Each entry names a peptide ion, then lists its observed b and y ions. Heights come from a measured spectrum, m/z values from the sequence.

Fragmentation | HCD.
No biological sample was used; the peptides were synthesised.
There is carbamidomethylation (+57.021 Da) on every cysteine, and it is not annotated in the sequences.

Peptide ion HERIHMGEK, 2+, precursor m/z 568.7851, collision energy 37
(147.113,1.00) = y1
(423.210,0.19) = b3
(714.360,0.54) = y6
(861.415,0.73) = b7
(999.504,0.06) = y8

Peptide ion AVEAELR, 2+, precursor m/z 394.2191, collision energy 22
(171.113,0.37) = b2
(175.119,0.04) = y1
(288.203,0.07) = y2
(300.155,0.05) = b3
(309.166,0.01) = y5²⁺
(358.701,0.05) = y6²⁺
(371.193,0.01) = b4
(417.246,0.05) = y3
(488.283,0.22) = y4
(500.235,0.01) = b5
(617.325,1.00) = y5
(716.394,0.02) = y6

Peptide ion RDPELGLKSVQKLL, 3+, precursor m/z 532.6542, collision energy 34
(132.102,0.16) = y1
(187.144,0.01) = y3²⁺
(245.186,0.45) = y2
(249.619,0.04) = b4²⁺
(272.135,0.52) = b2
(306.161,0.07) = b5²⁺
(334.672,0.07) = b6²⁺
(369.188,0.10) = b3
(373.281,0.16) = y3
(391.214,0.02) = b7²⁺
(408.271,0.10) = y7²⁺
(455.261,0.03) = b8²⁺
(464.813,0.01) = y8²⁺
(493.324,0.05) = y9²⁺
(498.231,1.00) = b4
(498.777,0.31) = b9²⁺
(501.340,0.06) = y4
(548.311,0.22) = b10²⁺
(549.866,0.08) = y10²⁺
(600.408,0.03) = y5
(611.315,0.32) = b5
(612.341,0.35) = b11²⁺
(662.914,0.04) = y12²⁺
(668.336,0.80) = b6
(676.388,0.92) = b12²⁺
(687.440,0.16) = y6
(732.930,0.10) = b13²⁺
(781.420,0.92) = b7
(815.535,0.10) = y7
(909.515,0.14) = b8
(985.640,0.03) = y9
(996.547,0.04) = b9
(1095.616,0.11) = b10
(1223.674,0.03) = b11

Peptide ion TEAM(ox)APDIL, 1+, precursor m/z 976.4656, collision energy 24
(231.098,0.01) = b2
(245.186,0.01) = y2
(302.135,0.03) = b3
(449.170,0.15) = b4
(457.266,0.64) = y4
(520.207,0.83) = b5
(528.303,0.32) = y5
(617.260,0.04) = b6
(675.338,0.14) = y6
(732.287,0.15) = b7
(746.375,0.17) = y7
(845.371,1.00) = b8
(875.418,0.01) = y8

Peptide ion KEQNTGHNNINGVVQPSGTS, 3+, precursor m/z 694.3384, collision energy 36
(106.050,0.10) = y1
(207.098,0.21) = y2
(258.145,0.05) = b2
(264.119,0.05) = y3
(351.151,0.03) = y4
(386.203,0.05) = b3
(398.191,0.07) = b7²⁺
(448.204,0.80) = y5
(455.212,0.22) = b8²⁺
(500.246,0.03) = b4
(512.234,0.56) = b9²⁺
(568.776,0.23) = b10²⁺
(576.262,0.05) = y6
(601.294,0.06) = b5
(625.797,0.26) = b11²⁺
(654.308,1.00) = b12²⁺
(658.315,0.07) = b6
(703.842,0.79) = b13²⁺
(753.376,0.36) = b14²⁺
(795.374,0.12) = b7
(817.406,0.19) = b15²⁺
(909.417,0.06) = b8
(909.448,0.06) = b17²⁺
(1023.460,0.07) = b9
(1136.544,0.05) = b10
(1505.745,0.03) = b14

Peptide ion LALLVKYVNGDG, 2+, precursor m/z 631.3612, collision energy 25
(185.128,0.53) = b2
(248.088,0.16) = y3
(298.213,0.89) = b3
(411.297,0.20) = b4
(752.357,0.53) = y7
(851.426,1.00) = y8
(900.592,0.21) = b8
(964.510,0.72) = y9
(1077.594,0.48) = y10
(1148.631,0.20) = y11

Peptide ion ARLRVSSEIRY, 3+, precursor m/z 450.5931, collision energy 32
(182.081,0.17) = y1
(228.146,0.05) = b2
(249.169,0.09) = b4²⁺
(338.182,0.04) = y2
(385.735,0.04) = b7²⁺
(450.257,0.68) = b8²⁺
(451.266,1.00) = y3
(505.275,0.03) = y8²⁺
(506.799,0.08) = b9²⁺
(561.817,0.29) = y9²⁺
(580.309,0.08) = y4
(667.341,0.18) = y5
(754.373,0.15) = y6
(853.441,0.04) = y7

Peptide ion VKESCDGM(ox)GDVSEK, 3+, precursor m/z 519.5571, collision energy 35
(147.113,0.23) = y1
(228.171,0.16) = b2
(276.155,0.10) = y2
(363.187,0.48) = y3
(462.256,0.39) = y4
(577.283,0.17) = y5
(634.304,1.00) = y6
(719.303,0.12) = b6
(729.298,0.14) = y13²⁺
(776.324,0.22) = b7
(781.340,0.09) = y7
(838.361,0.09) = y8
(953.388,0.08) = y9

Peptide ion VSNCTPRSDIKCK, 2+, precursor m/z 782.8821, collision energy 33
(147.113,0.10) = y1
(187.108,0.05) = b2
(307.143,1.00) = y2
(435.238,0.18) = y3
(548.323,0.26) = y4
(562.229,0.03) = b5
(632.810,0.04) = y10²⁺
(689.832,0.14) = y11²⁺
(709.829,0.35) = b12²⁺
(733.348,0.17) = y12²⁺
(815.383,0.04) = b7
(1003.535,0.15) = y8
(1017.442,0.49) = b9
(1104.583,0.06) = y9
(1130.526,0.17) = b10
(1258.621,0.49) = b11
(1264.614,0.03) = y10

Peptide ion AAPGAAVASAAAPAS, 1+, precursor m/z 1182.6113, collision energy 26
(274.140,0.13) = y3
(297.156,0.08) = b4
(345.177,0.02) = y4
(368.193,0.03) = b5
(439.230,0.09) = b6
(538.298,0.26) = b7
(574.283,0.04) = y7
(609.336,0.26) = b8
(645.320,0.08) = y8
(696.367,0.36) = b9
(744.389,0.03) = y9
(767.405,0.58) = b10
(815.426,0.02) = y10
(838.442,0.54) = b11
(909.479,1.00) = b12
(1040.537,0.31) = y13
(1077.569,0.03) = b14

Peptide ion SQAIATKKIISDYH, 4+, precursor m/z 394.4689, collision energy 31
(156.077,1.00) = y1
(216.098,0.20) = b2
(261.103,0.02) = y4²⁺
(287.135,0.09) = b3
(317.645,0.02) = y5²⁺
(319.140,0.57) = y2
(368.873,0.02) = y9³⁺
(392.552,0.14) = y10³⁺
(400.219,0.01) = b4
(430.247,0.08) = y11³⁺
(434.167,0.10) = y3
(438.235,0.06) = y7²⁺
(453.926,0.05) = y12³⁺
(502.282,0.19) = y8²⁺
(521.199,0.54) = y4
(552.806,0.15) = y9²⁺
(588.325,0.46) = y10²⁺
(634.283,0.27) = y5
(644.867,0.07) = y11²⁺
(747.367,0.18) = y6
(875.462,0.12) = y7
(1003.557,0.02) = y8

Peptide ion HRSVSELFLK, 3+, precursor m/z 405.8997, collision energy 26
(147.113,0.43) = y1
(147.587,0.05) = b2²⁺
(191.103,0.08) = b3²⁺
(240.638,0.09) = b4²⁺
(260.197,0.15) = y2
(260.678,0.01) = y4²⁺
(284.154,0.11) = b5²⁺
(294.167,0.01) = b2
(348.675,0.31) = b6²⁺
(381.199,0.02) = b3
(405.217,1.00) = b7²⁺
(407.265,0.12) = y3
(478.751,0.37) = b8²⁺
(480.268,0.07) = b4
(520.349,0.13) = y4
(535.293,0.09) = b9²⁺
(539.816,0.08) = y9²⁺
(567.300,0.04) = b5
(649.392,0.06) = y5
(696.342,0.28) = b6
(736.424,0.09) = y6
(809.426,0.52) = b7
(956.495,0.28) = b8